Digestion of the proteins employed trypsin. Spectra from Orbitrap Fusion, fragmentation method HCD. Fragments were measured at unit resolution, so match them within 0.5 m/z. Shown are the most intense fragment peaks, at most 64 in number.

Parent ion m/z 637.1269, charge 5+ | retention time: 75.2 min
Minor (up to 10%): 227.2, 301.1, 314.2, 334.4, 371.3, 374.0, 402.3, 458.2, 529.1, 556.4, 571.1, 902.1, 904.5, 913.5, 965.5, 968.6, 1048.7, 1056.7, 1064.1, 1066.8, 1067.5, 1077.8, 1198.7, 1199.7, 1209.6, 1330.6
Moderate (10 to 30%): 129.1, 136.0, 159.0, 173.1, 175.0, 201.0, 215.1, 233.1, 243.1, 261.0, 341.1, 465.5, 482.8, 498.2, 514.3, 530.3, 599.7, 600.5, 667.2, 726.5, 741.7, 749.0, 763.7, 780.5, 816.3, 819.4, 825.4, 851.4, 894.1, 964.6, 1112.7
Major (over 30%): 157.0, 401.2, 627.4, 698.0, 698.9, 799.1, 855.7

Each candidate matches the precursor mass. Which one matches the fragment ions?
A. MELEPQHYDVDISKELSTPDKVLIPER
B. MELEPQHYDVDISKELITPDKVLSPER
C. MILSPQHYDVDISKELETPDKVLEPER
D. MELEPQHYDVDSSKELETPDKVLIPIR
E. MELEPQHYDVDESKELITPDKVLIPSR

It is A, MELEPQHYDVDISKELSTPDKVLIPER. Tally of matched b and y ions: 18 for A, 15 for B, 8 for C, 12 for D and 10 for E.

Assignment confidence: confident
Peak annotations:
ion	m/z
Imm-Y	136.0
y1-H2O	157.0
y1	175.0
a2	233.1
b2-H2O	243.1
b2	261.0
y5^2+	314.2
b3	374.0
y3	401.2
y3 isotope	402.3
y4	514.3
y5	627.4
y6	726.5
y13^2+	749.0
y23^3+	894.1
y16^2+	913.5
b16^2+	964.6
y9-H2O	1048.7
y9	1066.8
y19^2+	1077.8